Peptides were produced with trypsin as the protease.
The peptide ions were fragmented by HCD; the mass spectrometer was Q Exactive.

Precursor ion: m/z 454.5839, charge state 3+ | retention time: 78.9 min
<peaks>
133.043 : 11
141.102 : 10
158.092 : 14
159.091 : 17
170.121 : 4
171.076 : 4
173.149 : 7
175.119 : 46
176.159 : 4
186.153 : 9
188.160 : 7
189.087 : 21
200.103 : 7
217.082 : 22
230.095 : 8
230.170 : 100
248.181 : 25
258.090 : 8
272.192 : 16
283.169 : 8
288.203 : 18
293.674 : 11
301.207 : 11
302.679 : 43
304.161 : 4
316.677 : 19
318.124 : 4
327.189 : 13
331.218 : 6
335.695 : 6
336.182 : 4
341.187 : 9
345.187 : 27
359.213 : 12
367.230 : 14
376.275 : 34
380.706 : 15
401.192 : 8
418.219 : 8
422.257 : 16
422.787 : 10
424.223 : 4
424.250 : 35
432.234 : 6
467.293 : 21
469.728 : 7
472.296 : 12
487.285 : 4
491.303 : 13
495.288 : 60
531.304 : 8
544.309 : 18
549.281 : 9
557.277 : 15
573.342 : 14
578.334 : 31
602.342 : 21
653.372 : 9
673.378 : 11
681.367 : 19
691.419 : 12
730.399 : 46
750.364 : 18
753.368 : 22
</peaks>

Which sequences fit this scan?
[TMT6plex]-HGAHGAALWGR
ID confidence: 99%

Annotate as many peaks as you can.
m/z 158.09: y1-NH3
m/z 159.09: imm(W)
m/z 175.12: y1
m/z 200.10: int GAA
m/z 230.17: tag ion
m/z 316.68: b4^2+
m/z 336.18: b5-H2O^2+
m/z 345.19: b5^2+
m/z 367.23: b1
m/z 380.71: b6^2+
m/z 401.19: y3-NH3
m/z 418.22: y3
m/z 424.25: b2
m/z 467.29: a3
m/z 495.29: b3
m/z 531.30: y4
m/z 602.34: y5
m/z 673.38: y6
m/z 730.40: y7

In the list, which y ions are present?
y1, y3, y4, y5, y6 and y7.